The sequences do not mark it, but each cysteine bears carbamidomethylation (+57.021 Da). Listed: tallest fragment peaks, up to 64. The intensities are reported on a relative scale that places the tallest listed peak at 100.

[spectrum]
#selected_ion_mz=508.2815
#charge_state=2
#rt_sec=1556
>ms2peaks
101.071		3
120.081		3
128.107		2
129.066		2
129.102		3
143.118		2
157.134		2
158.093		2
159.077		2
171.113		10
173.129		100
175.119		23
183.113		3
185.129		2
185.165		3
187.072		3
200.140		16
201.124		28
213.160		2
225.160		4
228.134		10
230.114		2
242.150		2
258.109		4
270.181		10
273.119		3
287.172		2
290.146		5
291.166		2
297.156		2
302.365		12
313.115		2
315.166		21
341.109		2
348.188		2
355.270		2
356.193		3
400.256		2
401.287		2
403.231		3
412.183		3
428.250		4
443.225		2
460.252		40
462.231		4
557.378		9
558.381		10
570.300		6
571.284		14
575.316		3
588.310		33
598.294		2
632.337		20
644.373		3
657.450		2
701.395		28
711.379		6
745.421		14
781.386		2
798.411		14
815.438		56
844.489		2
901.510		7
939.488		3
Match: SLNLQGLDR (firm)
Calculated monoisotopic mass: 1014.5458 Da | Precursor mass error: +2.6 ppm | Measured neutral mass: 1014.548 Da | Peptide ends: one end was not made by the enzyme | Order not fixed by the main ion series: S1-L2
Fragment matches:
a(2) 173.13
y(7) 815.44
y(4) 460.25
y(5) 588.31
y(6) 701.40
b(2) 201.12
y(1) 175.12
b(3) 315.17
int(LN-28) 200.14
y(7)-17 798.41
y(5)-17 571.28
int(LN) 228.13
int(GL) 171.11
y(5)-18 570.30
y(2) 290.15
b(4) 428.25
b(2)-18 183.11
y(3) 403.23
int(NLQ) 356.19
y(2)-17 273.12
immonium Q 101.07
y(4)-17 443.23
int(LQ) 242.15
a(4) 400.26
b(3)-18 297.16
y(1)-17 158.09
a(3) 287.17
int(GL-28) 143.12

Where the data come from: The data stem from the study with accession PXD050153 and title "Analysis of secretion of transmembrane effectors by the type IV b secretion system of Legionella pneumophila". The sample was prepared from Legionella pneumophila. The proteins had been digested by trypsin. Instrument: Q Exactive; fragmentation: HCD.